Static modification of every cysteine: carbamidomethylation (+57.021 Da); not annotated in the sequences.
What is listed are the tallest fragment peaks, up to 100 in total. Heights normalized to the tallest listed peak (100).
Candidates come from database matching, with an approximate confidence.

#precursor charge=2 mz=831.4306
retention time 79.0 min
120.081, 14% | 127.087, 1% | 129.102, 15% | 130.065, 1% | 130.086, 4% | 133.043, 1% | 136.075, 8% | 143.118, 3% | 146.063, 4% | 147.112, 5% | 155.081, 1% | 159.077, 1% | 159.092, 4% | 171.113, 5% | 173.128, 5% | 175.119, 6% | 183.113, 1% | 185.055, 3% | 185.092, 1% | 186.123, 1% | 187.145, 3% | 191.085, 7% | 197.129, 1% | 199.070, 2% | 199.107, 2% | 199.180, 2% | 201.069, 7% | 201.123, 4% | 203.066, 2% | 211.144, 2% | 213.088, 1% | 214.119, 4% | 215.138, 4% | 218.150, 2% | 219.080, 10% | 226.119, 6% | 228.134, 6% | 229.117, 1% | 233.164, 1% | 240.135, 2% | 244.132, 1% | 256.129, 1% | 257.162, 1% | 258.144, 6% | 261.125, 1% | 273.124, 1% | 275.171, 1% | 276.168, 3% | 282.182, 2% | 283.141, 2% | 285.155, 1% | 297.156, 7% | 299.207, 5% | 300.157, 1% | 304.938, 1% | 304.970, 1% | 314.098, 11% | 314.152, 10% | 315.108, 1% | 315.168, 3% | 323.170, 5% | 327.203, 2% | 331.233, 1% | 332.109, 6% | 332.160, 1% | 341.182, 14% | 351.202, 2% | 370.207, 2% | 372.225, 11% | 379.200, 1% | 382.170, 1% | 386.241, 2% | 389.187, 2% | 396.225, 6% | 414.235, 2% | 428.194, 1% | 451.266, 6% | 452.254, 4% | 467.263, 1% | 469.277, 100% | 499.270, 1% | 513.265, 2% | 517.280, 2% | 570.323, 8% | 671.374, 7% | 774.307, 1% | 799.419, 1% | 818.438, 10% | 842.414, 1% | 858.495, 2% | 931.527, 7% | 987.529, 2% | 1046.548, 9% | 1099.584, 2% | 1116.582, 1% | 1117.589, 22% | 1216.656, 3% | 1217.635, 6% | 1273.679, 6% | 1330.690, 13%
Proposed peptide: MSLGGVADLFTTPPQK (99%)
PTMs: none
Elemental formula: C74H120N18O23S
Theoretical neutral mass: 1660.8494 Da
Error: -1.7 ppm
Cleavages seen: 14 of 15
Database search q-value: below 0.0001
Protein: FHA domain-containing protein (DPMN_065973, A0A9D3YWY0)
Position in protein: 1071-1086
Protein's organism: Dreissena polymorpha
Precursor neutral mass: 1660.847 Da
Order not fixed by the main ion series: M1-S2
Fragment ions:
| m/z | ion |
|---|---|
| 147.112 | y1 |
| 275.171 | y2 |
| 372.225 | y3 |
| 469.277 | y4 |
| 570.323 | y5 |
| 671.374 | y6 |
| 818.438 | y7 |
| 931.527 | y8 |
| 1046.548 | y9 |
| 1117.589 | y10 |
| 1216.656 | y11 |
| 1273.679 | y12 |
| 1330.690 | y13 |
| 219.080 | b2 |
| 332.160 | b3 |
| 389.187 | b4 |
| 129.102 | y1-H2O |
| 130.086 | y1-NH3 |
| 257.162 | y2-H2O |
| 258.144 | y2-NH3 |
| 451.266 | y4-H2O |
| 452.254 | y4-NH3 |
| 1099.584 | y10-H2O |
| 201.069 | b2-H2O |
| 314.152 | b3-H2O |
| 428.194 | b5-H2O |
| 191.085 | a2 |
| 143.118 | int LG-CO |
| 171.113 | int LG |
| 173.128 | int SL-CO |
| 183.113 | int SL-H2O |
| 199.107 | int TP |
| 201.123 | int SL |
| 214.119 | int GGV |
| 226.119 | int PQ |
| 228.134 | int LGG |
| 229.117 | int DL |
| 285.155 | int GGVA |
| 300.157 | int ADL |
| 315.168 | int SLGG |
| 323.170 | int PPQ |
| 327.203 | int LGGV |
| 120.081 | imm(F) |

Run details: The origin of the sample is Dreissena polymorpha. The digesting enzyme was trypsin. The instrument used was Q Exactive.